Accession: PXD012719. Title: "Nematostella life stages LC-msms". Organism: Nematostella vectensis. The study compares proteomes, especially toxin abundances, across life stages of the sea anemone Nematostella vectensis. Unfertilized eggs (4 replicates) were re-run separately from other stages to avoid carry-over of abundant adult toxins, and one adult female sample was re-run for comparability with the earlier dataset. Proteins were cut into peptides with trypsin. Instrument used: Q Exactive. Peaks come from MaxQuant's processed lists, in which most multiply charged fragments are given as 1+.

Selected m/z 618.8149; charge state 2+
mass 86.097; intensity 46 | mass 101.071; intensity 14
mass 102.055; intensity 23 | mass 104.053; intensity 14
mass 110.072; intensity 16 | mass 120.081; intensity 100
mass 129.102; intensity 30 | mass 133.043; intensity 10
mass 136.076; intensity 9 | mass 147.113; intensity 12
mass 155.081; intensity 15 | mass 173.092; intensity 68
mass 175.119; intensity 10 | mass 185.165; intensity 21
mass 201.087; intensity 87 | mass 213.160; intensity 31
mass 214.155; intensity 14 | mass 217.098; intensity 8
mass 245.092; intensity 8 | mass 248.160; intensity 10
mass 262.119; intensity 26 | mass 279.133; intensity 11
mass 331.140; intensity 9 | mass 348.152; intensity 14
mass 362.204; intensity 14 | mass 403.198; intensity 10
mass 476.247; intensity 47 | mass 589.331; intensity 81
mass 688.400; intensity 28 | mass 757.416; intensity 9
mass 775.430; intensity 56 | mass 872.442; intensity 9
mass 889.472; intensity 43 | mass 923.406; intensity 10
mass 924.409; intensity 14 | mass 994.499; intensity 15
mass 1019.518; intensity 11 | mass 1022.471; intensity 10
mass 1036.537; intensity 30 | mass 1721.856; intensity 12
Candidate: AEFNSVINNTK
ID confidence: confident, 99%
Theoretical neutral mass: 1235.6146 Da; Mass error: +0.5 ppm; Cleavages seen: 9 of 10; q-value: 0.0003; From protein: Thioredoxin domain-containing protein (NEMVEDRAFT_v1g162401, A7RT76); Location: 19-29; Precursor neutral mass: 1235.615 Da; Residues the ladder does not order: A1-E2
Assignments:
- y1 +K, 147.113
- y2 +T, 248.160
- y3 +N, 362.204
- y4 +N, 476.247
- y5 +I, 589.331
- y6 +V, 688.400
- y7 +S, 775.430
- y8 +N, 889.472
- y9 +F, 1036.537
- b2 +AE, 201.087
- b3 +F, 348.152
- y1-H2O, 129.102
- y7-H2O, 757.416
- y8-NH3, 872.442
- y9-NH3, 1019.518
- a2, 173.092
- internal VI-CO, 185.165
- internal VI, 213.160
- internal FN, 262.119
- immonium L/I, 86.097
- immonium E, 102.055
- immonium F, 120.081